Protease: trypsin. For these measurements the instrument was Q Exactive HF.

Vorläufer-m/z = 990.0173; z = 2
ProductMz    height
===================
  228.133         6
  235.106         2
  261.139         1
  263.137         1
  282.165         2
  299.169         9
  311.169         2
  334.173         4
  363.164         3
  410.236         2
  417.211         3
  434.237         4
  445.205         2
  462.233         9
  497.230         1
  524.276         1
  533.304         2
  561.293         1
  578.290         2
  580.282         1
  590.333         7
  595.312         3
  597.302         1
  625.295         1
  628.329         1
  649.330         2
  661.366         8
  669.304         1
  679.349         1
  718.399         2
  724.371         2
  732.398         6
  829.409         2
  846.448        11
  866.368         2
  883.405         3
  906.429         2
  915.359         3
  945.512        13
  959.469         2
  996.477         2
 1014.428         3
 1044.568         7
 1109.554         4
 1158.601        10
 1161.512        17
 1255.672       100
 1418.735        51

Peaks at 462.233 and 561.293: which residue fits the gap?
A gap of 99.060 fits valine (V), residue mass 99.068.

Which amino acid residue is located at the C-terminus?
Lysine (K)

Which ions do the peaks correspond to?
y4+ (533.304); y5+ (590.333); y6+ (661.366); y7+ (732.398); y8+ (846.448); y9+ (945.512); y10+ (1044.568); y11+ (1158.601); y12+ (1255.672); y12++ (628.329); y13+ (1418.735); b2+ (228.133); b3+ (299.169); b4+ (462.233); b5+ (561.293); b6+ (724.371); y8-NH3+ (829.409); b4-NH3+ (445.205); a4+ (434.237); internal AY (235.106); internal YV (263.137); internal PNV (311.169); internal AYV (334.173); internal QAY (363.164); internal PNVV (410.236); internal PNVVN (524.276); internal PNVVNA (595.312)

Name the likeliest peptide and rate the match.
* VQAYVYPNVVNAAGC[Carbamidomethyl]ILK (prob. 0.99)

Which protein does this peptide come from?
Mitochondrial carrier protein (PPAR00522_LOCUS22736, A0A7S0VRJ7, Polytomella parva), residues 28 to 45.

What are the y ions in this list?
y4, y5, y6, y7, y8, y9, y10, y11, y12 and y13.

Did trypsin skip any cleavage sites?
Zero missed sites.

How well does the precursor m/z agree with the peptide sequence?
Calculation gives m/z 990.0246, hence an error of -7.4 ppm.